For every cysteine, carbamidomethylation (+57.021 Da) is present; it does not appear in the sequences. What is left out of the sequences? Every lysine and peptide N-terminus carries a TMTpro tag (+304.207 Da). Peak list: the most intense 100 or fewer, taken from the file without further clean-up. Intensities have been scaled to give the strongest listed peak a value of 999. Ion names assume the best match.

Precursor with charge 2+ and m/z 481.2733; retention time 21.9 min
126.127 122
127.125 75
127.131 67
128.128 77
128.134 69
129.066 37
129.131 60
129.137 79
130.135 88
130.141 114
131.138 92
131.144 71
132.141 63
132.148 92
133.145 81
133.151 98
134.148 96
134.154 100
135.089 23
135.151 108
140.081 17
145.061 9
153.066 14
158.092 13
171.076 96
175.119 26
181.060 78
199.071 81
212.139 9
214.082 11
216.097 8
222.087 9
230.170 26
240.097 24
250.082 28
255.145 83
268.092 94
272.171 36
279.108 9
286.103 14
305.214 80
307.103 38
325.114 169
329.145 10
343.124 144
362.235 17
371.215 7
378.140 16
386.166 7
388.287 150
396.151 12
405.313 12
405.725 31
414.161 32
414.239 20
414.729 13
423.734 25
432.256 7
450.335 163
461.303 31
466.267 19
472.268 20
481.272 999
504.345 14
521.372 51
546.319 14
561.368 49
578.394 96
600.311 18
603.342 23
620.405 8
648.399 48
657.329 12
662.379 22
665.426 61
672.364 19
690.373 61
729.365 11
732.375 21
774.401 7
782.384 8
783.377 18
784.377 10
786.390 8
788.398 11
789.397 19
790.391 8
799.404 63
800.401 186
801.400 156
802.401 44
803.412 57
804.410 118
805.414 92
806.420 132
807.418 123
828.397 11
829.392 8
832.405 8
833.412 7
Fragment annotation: y1 +R = 175.12, y2 +P = 272.17, y6 = 600.31, b1 +G = 362.24, b3 +PS = 546.32, b4 +G = 603.34, b5 +S = 690.37, y1-NH3 = 158.09, y2-NH3 = 255.15, b5-H2O = 672.36, a5 = 662.38, parent-H2O^2 = 472.27, parent^2 = 481.27, tag ion = 305.21, reporter ion = 126.13, reporter ion = 127.13, reporter ion = 127.13, reporter ion = 128.13, reporter ion = 128.13, reporter ion = 129.13, reporter ion = 129.14, reporter ion = 130.14, reporter ion = 130.14, reporter ion = 131.14, reporter ion = 131.14, reporter ion = 132.14, reporter ion = 132.15, reporter ion = 133.15, reporter ion = 133.15, reporter ion = 134.15, reporter ion = 134.15, reporter ion = 135.15
Assignment: GPSGSPR 90%
Mass error: +0.7 ppm | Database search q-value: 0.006 | Precursor neutral mass: 960.532 Da

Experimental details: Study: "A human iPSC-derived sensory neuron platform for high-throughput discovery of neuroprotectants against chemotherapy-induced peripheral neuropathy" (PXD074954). Sample: Homo sapiens. The study builds a human iPSC-derived sensory neuron model of paclitaxel-induced axon degeneration and screens kinase inhibitors for neuroprotection, identifying STE20 kinases (MAP4K4, MINK1, TNIK) as targets. This dataset holds the 24 high-pH reversed-phase fractions of one TMTpro 18plex phosphoproteome multiplex, in which the compared conditions are mixed within each run. Sample conditions: run type: fraction series; extract: Fe-NTA phosphopeptide enrichment; fraction: 8. Protease for the digest: trypsin. Instrument: Orbitrap Ascend, HCD.